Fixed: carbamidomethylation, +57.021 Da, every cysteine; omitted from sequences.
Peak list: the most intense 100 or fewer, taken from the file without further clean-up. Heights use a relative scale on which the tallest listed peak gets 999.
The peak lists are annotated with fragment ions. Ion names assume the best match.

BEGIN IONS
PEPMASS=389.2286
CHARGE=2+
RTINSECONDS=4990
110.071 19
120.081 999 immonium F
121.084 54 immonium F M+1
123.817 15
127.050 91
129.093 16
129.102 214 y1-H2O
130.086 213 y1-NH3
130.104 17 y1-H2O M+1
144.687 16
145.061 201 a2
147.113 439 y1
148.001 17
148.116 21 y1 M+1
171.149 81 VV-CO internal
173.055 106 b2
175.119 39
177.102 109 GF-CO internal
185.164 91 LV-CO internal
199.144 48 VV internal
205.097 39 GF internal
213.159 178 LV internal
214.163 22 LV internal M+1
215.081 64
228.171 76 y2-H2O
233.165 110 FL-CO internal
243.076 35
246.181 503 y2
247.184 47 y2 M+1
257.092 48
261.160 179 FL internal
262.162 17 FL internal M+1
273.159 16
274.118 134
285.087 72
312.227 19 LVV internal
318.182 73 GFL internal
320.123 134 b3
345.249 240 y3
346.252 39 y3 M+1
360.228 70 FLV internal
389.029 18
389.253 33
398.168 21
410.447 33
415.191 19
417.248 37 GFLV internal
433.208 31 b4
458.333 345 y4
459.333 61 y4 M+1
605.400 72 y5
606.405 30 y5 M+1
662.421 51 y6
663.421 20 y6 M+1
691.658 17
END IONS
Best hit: DGFLVVK (0.99)
Calculated mass: 776.4432 Da
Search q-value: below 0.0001
From protein: Phytanoyl-CoA dioxygenase family protein (DPMN_108274, A0A9D4K8T4)
Protein positions: 24-30
Observed mass: 776.443 Da

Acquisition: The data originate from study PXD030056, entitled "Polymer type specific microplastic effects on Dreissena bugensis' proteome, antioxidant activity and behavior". The material is from Dreissena rostriformis bugensis. Experimental condition: material: digestive gland. Proteolysis was carried out with trypsin. The mass spectrometer was Q Exactive HF-X.